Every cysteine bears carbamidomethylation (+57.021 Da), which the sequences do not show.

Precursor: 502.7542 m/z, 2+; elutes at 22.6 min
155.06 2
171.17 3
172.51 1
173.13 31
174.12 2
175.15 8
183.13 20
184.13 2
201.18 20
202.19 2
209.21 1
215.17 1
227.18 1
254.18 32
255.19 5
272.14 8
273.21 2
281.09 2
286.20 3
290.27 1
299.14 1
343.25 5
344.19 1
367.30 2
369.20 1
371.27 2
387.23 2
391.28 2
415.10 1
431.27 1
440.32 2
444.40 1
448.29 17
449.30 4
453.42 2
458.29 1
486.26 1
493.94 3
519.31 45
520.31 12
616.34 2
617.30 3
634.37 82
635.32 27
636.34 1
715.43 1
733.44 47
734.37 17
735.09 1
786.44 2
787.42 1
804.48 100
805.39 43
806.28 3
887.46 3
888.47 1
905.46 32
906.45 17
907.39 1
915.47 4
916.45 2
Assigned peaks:
* 175.15 = y1
* 448.29 = y4
* 519.31 = y5
* 634.37 = y6
* 733.44 = y7
* 367.30 = y7++
* 804.48 = y8
* 905.46 = y9
* 453.42 = y9++
* 201.18 = b2
* 272.14 = b3
* 371.27 = b4
* 617.30 = y6-NH3
* 887.46 = y9-H2O
* 183.13 = b2-H2O
* 254.18 = b3-H2O
* 173.13 = a2
* 343.25 = a4
* 493.94 = precursor-H2O++
* 449.30 = y4 13C
* 520.31 = y5 13C
* 635.32 = y6 13C
* 734.37 = y7 13C
* 805.39 = y8 13C
* 906.45 = y9 13C
Peptide: VTAVDAGTDR
ID confidence: very high, 99%
Theoretical neutral mass: 1003.4934 Da
Bond coverage: 7 of 9
Precursor neutral mass: 1003.494 Da
Residues whose order the peaks leave open: G7-D9

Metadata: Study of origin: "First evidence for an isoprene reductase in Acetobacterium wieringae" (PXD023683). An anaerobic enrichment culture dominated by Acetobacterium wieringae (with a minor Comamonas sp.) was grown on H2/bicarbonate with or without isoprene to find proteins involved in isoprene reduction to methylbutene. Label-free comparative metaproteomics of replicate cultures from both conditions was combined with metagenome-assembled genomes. The proteins had been digested by trypsin. Instrument: Orbitrap Fusion Lumos (fragmentation by HCD). The fragment scans are low resolution (about ±0.5 m/z).